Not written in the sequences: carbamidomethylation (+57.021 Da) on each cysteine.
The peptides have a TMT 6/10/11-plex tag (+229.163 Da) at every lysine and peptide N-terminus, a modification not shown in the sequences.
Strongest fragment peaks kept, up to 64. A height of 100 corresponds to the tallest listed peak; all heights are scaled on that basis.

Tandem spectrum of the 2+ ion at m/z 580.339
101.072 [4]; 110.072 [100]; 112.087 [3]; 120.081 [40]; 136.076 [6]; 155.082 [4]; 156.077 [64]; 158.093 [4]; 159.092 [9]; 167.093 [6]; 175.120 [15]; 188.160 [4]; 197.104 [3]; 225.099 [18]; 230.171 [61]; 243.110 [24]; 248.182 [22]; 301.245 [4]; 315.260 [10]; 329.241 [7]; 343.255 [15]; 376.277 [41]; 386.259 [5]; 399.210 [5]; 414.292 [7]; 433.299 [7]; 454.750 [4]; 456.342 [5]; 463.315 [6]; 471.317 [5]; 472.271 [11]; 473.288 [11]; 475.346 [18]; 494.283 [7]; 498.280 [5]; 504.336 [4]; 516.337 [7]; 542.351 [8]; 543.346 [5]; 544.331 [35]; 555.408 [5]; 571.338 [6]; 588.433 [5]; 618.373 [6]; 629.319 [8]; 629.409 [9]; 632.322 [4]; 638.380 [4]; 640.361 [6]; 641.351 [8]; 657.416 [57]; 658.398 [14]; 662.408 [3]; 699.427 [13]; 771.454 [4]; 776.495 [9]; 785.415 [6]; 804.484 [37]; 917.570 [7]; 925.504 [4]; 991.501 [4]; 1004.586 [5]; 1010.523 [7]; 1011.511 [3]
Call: VGSALFLSH [99%]
Formula: C51[13C]4H87N12[15N]O14 | Monoisotopic mass: 1158.6600 Da | Share of listed intensity explained: 56% | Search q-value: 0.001 | From protein: Kallistatin (SERPINA4, P29622) | Observed mass: 1158.663 Da
Fragment assignments: {"110.072": "H immonium", "156.077": "y1+", "230.171": "tag ion", "657.416": "b5+", "120.081": "F immonium", "804.484": "b6+", "544.331": "b4+", "243.110": "y2+", "225.099": "y2-H2O+", "776.495": "a6+", "329.241": "b1+", "917.570": "b7+", "516.337": "a4+", "571.338": "prec-H2O++", "386.259": "b2+", "301.245": "a1+"}

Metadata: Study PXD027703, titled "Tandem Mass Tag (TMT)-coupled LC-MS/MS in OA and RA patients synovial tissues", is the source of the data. Sample origin: Homo sapiens. The enzyme used for digestion was trypsin. Fragmentation: HCD; instrument: Q Exactive.